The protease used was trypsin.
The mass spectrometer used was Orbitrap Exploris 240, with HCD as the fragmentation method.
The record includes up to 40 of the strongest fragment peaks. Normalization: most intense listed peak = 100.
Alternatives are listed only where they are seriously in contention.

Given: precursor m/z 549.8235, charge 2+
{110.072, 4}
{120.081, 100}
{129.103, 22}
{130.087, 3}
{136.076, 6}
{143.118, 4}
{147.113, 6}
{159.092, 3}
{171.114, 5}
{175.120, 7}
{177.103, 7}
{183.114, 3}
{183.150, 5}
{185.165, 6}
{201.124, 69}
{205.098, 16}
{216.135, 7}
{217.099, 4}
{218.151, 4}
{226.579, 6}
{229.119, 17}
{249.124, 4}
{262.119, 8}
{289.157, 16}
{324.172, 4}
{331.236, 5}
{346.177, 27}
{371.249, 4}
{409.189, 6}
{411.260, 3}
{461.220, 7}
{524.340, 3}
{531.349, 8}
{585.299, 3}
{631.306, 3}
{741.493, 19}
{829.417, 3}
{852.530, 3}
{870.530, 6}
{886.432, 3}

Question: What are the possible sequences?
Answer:
* DIEPISLLAK, probability 0.99

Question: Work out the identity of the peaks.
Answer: 201.124 a2+ | 129.103 y1-H2O+ | 741.493 y7+ | 229.119 b2+ | 531.349 y5+ | 147.113 y1+ | 870.530 y8+ | 331.236 y3+ | 371.249 y7++ | 218.151 y2+ | 411.260 internal PISL | 130.087 y1-NH3+ | 852.530 y8-H2O+

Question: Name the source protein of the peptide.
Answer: RING-type E3 ubiquitin transferase (AT9943_LOCUS12894, A0A7G2ERR4), residues 97 to 106; number of other genes with the same peptide: 1.

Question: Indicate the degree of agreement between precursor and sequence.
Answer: From the calculated m/z, 549.8239, an error of -0.7 ppm follows.

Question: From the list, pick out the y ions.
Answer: y1, y2, y3, y5, y7 and y8.